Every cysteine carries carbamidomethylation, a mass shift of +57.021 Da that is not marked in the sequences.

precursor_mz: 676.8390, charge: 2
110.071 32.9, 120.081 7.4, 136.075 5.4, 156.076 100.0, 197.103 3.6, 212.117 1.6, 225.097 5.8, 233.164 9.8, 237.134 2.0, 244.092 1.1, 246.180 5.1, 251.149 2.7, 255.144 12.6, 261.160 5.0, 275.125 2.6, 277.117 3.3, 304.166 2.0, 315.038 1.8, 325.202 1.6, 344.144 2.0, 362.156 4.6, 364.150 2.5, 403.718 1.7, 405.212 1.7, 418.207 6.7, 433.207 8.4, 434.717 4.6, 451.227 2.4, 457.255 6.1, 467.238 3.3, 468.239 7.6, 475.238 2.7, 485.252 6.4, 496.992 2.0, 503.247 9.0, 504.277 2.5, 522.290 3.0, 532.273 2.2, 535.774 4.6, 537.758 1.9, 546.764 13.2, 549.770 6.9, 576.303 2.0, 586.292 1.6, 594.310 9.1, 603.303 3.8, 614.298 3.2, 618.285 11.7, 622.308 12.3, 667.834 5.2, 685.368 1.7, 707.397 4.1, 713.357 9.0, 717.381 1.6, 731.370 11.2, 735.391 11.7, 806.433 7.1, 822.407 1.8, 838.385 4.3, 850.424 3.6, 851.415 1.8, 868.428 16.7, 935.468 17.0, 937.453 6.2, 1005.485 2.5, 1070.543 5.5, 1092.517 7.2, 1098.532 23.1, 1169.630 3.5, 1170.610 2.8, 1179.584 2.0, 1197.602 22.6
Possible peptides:
1. FLSHHLAEYVH - very high, 99%
Elemental formula: C64H89N17O16
Calculated mass: 1351.6673 Da
Precursor mass error: -2.9 ppm
Bonds covered: 10 of 10
Peak identities:
156.076	y1
255.144	y2
418.207	y3
618.285	y5
731.370	y6
868.428	y7
434.717	y7++
1005.485	y8
503.247	y8++
1092.517	y9
546.764	y9++
603.303	y10++
261.160	b2
485.252	b4
622.308	b5
735.391	b6
806.433	b7
403.718	b7++
935.468	b8
468.239	b8++
1098.532	b9
549.770	b9++
1197.602	b10
237.134	y2-H2O
713.357	y6-H2O
850.424	y7-H2O
537.758	y9-H2O++
467.238	b4-H2O
717.381	b6-H2O
1179.584	b10-H2O
233.164	a2
457.255	a4
594.310	a5
707.397	a6
1070.543	a9
667.834	p-H2O++
197.103	int(SH-CO)
225.097	int(SH)
251.149	int(HL)
275.125	int(HH)
344.144	int(SHH-H2O)
362.156	int(SHH)
364.150	int(AEY)
451.227	int(HLAE)
475.238	int(LSHH)
110.071	Imm-H
120.081	Imm-F
136.075	Imm-Y

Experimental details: The sample was taken from Homo sapiens. The experiment used HCD for fragmentation.